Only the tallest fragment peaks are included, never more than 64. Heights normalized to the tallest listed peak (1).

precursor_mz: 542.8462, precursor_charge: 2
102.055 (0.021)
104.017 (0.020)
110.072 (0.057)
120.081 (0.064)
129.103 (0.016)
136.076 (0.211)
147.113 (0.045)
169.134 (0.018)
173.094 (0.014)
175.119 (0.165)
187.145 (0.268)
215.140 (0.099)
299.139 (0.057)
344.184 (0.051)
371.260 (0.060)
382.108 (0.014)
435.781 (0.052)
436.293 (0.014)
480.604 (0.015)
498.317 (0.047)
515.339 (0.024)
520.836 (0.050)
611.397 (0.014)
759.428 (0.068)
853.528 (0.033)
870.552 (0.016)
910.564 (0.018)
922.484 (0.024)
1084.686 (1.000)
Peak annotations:
175.119 y(1) +R
515.339 y(4) +ALR
371.260 y(6)²⁺ +LI
870.552 y(7) +E
435.781 y(7)²⁺
215.140 b(2) +TI
344.184 b(3) +E
910.564 b(8)
498.317 y(4)-NH3
611.397 y(5)-NH3
853.528 y(7)-NH3
187.145 a(2)
1084.686 prec
102.055 immonium E
Possible peptides:
1) TIELIALRR | 0.99
Monoisotopic mass: 1083.6764 Da | Precursor mass error: +1.3 ppm | Intensity explained: 73% | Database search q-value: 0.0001 | Source protein: Chromosome partition protein Smc (smc, P51834) | Location: 885-893 | Organism: Bacillus subtilis | Neutral mass: 1083.678 Da | Order not shown by the fragments: T1-I2, A6-R8

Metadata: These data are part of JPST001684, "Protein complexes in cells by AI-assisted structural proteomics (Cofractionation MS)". The sample under study is from Bacillus subtilis subsp. subtilis str. 168. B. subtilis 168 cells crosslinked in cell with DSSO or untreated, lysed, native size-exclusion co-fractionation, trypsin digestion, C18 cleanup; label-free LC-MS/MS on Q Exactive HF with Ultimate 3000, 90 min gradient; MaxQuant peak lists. Sample conditions: strain: 168. Proteins were proteolysed with trypsin.